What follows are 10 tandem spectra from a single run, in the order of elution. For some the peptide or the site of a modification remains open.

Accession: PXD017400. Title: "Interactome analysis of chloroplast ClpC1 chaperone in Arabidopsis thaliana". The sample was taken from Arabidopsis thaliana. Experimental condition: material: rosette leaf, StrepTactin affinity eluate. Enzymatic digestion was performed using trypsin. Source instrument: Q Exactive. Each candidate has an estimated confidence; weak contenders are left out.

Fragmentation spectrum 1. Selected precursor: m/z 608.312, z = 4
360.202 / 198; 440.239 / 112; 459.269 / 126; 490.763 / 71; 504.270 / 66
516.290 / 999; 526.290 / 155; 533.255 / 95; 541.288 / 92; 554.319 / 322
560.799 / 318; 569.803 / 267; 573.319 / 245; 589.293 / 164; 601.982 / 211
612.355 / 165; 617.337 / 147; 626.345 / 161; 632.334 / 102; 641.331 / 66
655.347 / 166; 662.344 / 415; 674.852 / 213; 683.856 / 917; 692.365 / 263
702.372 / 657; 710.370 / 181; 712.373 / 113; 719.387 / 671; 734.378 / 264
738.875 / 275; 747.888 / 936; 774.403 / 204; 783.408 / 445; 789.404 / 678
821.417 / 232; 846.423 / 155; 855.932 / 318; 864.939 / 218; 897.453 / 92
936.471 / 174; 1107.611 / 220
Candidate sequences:
1. RLTGK[Carbamidomethyl]HETASIDQFSWGVANR (less likely, 35%)
2. RLTGKH[Carbamidomethyl]ETASIDQFSWGVANR (less likely, 20%)
3. RLTGKHE[Carbamidomethyl]TASIDQFSWGVANR (less likely, 15%)
4. another sequence or form (less likely, 30%)
Same sequence; the site is what is uncertain.
Annotation, taking the likeliest candidate:
ion	m/z
y(3)	360.202
b(7)(2+)	440.239
y(4)	459.269
b(8)(2+)	490.763
y(5)	516.290
b(9)(2+)	526.290
b(10)-18(2+)	560.799
b(10)(2+)	569.803
b(11)-18(2+)	617.337
b(11)(2+)	626.345
b(12)-18(2+)	674.852
b(12)(2+)	683.856
y(6)	702.372
b(13)-18(2+)	738.875
b(13)(2+)	747.888
y(7)	789.404
b(14)(2+)	821.417
b(15)-18(2+)	855.932
b(15)(2+)	864.939
y(8)	936.471

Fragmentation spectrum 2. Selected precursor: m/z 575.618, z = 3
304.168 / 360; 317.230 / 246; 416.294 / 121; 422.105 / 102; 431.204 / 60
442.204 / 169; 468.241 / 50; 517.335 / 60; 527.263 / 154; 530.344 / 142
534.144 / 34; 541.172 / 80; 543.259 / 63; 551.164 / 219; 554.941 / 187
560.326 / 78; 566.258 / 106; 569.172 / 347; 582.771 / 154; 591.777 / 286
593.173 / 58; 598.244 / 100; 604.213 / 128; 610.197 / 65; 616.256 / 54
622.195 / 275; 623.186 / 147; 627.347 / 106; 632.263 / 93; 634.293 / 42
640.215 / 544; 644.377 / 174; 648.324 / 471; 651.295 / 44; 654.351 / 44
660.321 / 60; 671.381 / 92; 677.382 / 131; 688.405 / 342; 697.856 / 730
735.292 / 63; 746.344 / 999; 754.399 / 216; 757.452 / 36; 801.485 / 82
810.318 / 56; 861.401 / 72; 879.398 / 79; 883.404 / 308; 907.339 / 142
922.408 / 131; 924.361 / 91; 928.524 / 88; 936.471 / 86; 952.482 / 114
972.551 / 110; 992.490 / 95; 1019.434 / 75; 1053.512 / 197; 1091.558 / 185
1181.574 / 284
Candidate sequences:
1. QSAEEAIGNLNGTVIGK, carrying an aluminium ion in place of three protons (+23.958 Da) at an undetermined site (highly likely, 90%)
Annotation:
ion	m/z
y(4)	416.294
y(5)	517.335
b(5)-18	551.164
b(5)	569.172
b(6)-18	622.195
b(6)-17	623.186
b(6)	640.215
y(7)-17	671.381
y(7)	688.405
b(7)-18	735.292
y(8)	801.485
b(8)	810.318
b(9)-17	907.339
b(9)	924.361
y(10)	972.551
b(10)-18	1019.434

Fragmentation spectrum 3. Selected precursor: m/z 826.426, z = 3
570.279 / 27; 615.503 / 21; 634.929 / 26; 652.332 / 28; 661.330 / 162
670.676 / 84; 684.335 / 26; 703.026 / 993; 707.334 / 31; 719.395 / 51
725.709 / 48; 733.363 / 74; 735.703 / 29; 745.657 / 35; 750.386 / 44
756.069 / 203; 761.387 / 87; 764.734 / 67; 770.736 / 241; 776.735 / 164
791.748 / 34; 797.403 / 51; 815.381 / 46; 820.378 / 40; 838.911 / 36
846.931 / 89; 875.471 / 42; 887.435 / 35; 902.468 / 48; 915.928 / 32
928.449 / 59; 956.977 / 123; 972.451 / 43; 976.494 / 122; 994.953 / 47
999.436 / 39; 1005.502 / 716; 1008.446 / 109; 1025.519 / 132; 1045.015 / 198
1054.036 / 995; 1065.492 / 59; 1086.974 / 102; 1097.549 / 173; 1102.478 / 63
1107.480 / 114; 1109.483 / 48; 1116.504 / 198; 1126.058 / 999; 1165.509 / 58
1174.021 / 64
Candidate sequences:
1. LIGSPPGYVGFEEGGMLT[Formyl]EAIRR (less likely, 30%)
2. another sequence or form (more likely than not, 70%)
Annotation:
ion	m/z
y(14)(2+)	797.403
y(15)(2+)	846.931
y(17)(2+)	956.977
y(18)(2+)	1005.502
y(19)-18(2+)	1045.015
y(19)(2+)	1054.036
y(20)(2+)	1097.549
y(21)(2+)	1126.058

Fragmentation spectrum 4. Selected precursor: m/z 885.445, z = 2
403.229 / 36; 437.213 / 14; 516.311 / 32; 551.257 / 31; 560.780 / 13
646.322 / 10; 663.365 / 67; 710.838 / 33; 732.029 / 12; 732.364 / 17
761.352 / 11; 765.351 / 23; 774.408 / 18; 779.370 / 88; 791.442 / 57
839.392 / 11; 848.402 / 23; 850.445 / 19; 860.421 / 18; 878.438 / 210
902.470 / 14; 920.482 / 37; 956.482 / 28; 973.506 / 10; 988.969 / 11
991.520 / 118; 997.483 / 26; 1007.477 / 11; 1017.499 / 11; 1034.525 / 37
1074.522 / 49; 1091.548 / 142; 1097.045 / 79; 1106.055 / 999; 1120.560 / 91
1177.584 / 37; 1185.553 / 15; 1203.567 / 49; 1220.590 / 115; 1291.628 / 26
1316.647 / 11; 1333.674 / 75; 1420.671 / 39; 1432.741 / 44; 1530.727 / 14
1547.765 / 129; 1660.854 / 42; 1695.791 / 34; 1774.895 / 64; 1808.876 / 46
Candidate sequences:
1. GLLTM[Oxidation]GMFRGGSSPVSR with an M+1 precursor (about even, 55%)
2. another sequence or form (about even, 45%)
Annotation:
ion	m/z
y(9)	902.470
y(12)-17	1220.590

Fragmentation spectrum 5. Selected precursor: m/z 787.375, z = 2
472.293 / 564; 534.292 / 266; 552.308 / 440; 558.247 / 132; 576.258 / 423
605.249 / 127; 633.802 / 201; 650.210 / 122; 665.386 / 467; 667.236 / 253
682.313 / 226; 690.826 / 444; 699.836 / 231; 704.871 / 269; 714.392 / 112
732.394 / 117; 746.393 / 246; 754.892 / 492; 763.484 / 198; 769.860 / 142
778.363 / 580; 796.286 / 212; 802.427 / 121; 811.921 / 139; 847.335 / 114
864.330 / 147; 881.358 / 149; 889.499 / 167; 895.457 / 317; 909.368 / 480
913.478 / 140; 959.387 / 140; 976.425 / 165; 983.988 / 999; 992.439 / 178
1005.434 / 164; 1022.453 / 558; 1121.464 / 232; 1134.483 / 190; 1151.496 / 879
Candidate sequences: none found

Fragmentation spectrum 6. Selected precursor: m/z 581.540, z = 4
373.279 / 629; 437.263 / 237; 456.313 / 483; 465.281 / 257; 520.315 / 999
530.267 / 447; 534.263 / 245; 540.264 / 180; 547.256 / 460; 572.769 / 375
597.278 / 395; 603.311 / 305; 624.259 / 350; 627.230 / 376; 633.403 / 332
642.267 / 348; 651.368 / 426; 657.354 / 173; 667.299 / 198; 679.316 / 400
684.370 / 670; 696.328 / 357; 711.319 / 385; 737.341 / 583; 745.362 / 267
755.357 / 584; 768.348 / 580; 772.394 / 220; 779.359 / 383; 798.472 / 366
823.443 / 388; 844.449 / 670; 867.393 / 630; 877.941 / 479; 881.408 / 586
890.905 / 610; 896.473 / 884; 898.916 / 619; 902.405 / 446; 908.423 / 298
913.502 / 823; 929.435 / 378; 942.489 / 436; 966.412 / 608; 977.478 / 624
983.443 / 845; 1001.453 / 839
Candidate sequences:
1. IITHPNFNGNTLDNDIM[Oxidation]LIK + an aluminium ion in place of three protons (+23.958 Da) (site open) (about even, 40%)
2. another sequence or form (about even, 60%)
Annotation:
ion	m/z
y(3)	373.279
y(4)-64	456.313
b(4)	465.281
y(4)	520.315
y(5)	633.403
y(19)(3+)	737.341
y(6)-17	755.357
y(6)	772.394
b(7)	823.443
y(15)(2+)	881.408
b(16)(2+)	902.405
b(9)-17	977.478
y(8)-18	983.443
y(8)	1001.453

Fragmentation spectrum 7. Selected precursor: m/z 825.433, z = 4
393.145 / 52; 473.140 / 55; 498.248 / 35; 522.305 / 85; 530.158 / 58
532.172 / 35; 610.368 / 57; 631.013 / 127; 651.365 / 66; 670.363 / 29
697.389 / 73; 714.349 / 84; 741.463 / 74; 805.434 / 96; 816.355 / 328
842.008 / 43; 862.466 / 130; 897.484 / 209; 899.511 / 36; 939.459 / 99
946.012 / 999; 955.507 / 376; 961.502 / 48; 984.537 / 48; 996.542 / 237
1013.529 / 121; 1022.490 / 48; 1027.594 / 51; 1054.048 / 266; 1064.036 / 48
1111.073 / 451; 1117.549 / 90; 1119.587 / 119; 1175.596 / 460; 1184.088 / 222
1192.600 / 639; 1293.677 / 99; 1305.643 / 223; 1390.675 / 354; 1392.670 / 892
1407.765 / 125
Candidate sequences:
1. VTIVQSSTVYNDTPATIDK[Carbamidomethyl]AEKYIVEAASK (less likely, 15%)
2. VTIVQSSTVYNDTPATIDKAEK[Carbamidomethyl]YIVEAASK (less likely, 15%)
3. VTIVQSSTVYNDTPATIDKAE[Carbamidomethyl]KYIVEAASK (less likely, 5%)
4. another sequence or form (more likely than not, 65%)
Same sequence; the site is what is uncertain.
Annotation, taking the likeliest candidate:
ion	m/z
y(17)(3+)	631.013
y(12)(2+)	697.389
y(8)-18	862.466
y(16)(2+)	897.484
y(17)(2+)	946.012
y(18)(2+)	996.542
y(19)(2+)	1054.048
y(20)(2+)	1111.073
b(11)-17	1175.596
y(21)-17(2+)	1184.088
b(13)-18	1390.675

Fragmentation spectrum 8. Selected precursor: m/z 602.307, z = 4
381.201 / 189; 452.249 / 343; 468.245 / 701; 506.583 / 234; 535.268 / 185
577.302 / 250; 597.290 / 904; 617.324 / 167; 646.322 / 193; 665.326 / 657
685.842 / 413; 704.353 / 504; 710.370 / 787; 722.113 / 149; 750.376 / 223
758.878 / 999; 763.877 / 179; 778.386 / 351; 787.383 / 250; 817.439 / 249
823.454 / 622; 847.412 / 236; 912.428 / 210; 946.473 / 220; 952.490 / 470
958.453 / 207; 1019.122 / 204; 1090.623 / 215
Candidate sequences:
1. ELAVGLGYSPLDSKELLESFSK, carrying an aluminium ion in place of three protons (+23.958 Da) at an undetermined site (about even, 40%)
2. another sequence or form (about even, 60%)
Annotation:
ion	m/z
b(5)-18	452.249
y(4)	468.245
y(14)(3+)	535.268
y(5)	597.290
y(17)(3+)	646.322
y(18)(3+)	665.326
y(6)	710.370
y(13)(2+)	758.878
y(7)	823.454
y(16)(2+)	912.428
y(8)	952.490

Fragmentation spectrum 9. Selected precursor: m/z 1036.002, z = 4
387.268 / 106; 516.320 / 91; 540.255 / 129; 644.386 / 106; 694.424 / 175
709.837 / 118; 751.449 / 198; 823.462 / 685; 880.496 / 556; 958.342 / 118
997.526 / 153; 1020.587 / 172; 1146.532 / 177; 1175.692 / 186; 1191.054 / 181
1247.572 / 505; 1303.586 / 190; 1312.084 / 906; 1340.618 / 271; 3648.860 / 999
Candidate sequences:
1. [Carbamidomethyl]-VREPVIEPVVEDVEDSTDSSVGEEEEEDDLIKEIVR (less likely, 15%)
2. VRE[Carbamidomethyl]PVIEPVVEDVEDSTDSSVGEEEEEDDLIKEIVR (less likely, 10%)
3. VREPVIE[Carbamidomethyl]PVVEDVEDSTDSSVGEEEEEDDLIKEIVR (less likely, 5%)
4. another sequence or form (more likely than not, 70%)
Same sequence; the site is what is uncertain.
Annotation, taking the likeliest candidate:
ion	m/z
y(3)	387.268
y(4)	516.320
b(6)	751.449
b(7)	880.496
y(20)(2+)	1146.532
b(10)	1175.692
y(22)(2+)	1247.572
y(23)-17(2+)	1303.586
y(23)(2+)	1312.084

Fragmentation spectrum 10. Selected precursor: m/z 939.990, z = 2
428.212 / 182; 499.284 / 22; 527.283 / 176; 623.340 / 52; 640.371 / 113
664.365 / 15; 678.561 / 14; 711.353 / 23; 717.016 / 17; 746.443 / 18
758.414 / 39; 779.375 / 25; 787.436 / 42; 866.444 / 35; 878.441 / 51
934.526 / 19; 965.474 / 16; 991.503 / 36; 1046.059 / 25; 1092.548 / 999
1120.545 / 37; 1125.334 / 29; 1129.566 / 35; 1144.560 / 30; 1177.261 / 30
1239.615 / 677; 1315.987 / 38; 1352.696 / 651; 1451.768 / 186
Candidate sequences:
1. GAE[Carbamidomethyl]LVLFPEGFIGGYPR (less likely, 25%)
2. [Carbamidomethyl]-GAELVLFPEGFIGGYPR (less likely, 10%)
3. another sequence or form (more likely than not, 65%)
Same sequence; the site is what is uncertain.
Annotation, taking the likeliest candidate:
ion	m/z
b(4)	428.212
a(5)	499.284
b(5)	527.283
b(6)	640.371
b(7)	787.436
y(8)	866.444
y(10)	1092.548
y(11)	1239.615
y(12)	1352.696
y(13)	1451.768